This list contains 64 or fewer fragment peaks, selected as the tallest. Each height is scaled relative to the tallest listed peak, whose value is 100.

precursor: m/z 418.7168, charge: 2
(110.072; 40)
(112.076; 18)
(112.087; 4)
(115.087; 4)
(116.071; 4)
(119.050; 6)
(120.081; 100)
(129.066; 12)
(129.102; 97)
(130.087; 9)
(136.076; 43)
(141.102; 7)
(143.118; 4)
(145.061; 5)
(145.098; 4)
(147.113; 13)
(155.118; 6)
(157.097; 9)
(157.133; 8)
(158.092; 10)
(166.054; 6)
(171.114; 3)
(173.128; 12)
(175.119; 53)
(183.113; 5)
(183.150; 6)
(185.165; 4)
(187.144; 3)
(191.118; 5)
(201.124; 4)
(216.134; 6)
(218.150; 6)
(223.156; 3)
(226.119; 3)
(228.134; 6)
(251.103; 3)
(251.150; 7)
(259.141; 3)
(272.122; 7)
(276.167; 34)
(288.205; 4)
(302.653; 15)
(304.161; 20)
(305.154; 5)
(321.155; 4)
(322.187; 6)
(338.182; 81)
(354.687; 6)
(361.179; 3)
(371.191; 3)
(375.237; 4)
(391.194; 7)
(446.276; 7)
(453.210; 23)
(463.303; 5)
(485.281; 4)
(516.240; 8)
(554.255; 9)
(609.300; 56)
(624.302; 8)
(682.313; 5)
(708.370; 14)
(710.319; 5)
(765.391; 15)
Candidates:
#1 AGVK[Formyl]DYR: probable, 90%
Mods: formylation on K4; Chemical formula: C36H57N11O12; Monoisotopic mass: 835.4188 Da; Error: +0.3 ppm; Share of listed intensity explained: 37%; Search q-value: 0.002; Observed mass: 835.419 Da; Residues whose order the peaks leave open: none
Annotated peaks: 112.09 -> imm. R-NH3 | 129.07 -> b2 | 136.08 -> imm. Y | 158.09 -> y1-NH3 | 175.12 -> y1 | 228.13 -> b3 | 305.15 -> y4(2+) | 321.16 -> y2-NH3 | 338.18 -> y2 | 354.69 -> y5(2+) | 371.19 -> internal VK[Formyl]D | 453.21 -> y3 | 609.30 -> y4 | 708.37 -> y5 | 765.39 -> y6

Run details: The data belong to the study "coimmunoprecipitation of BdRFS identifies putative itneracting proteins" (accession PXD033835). The specimen is from Brachypodium distachyon. Digestion of the proteins employed trypsin. Fragmentation was carried out by HCD, with Q Exactive HF as the instrument.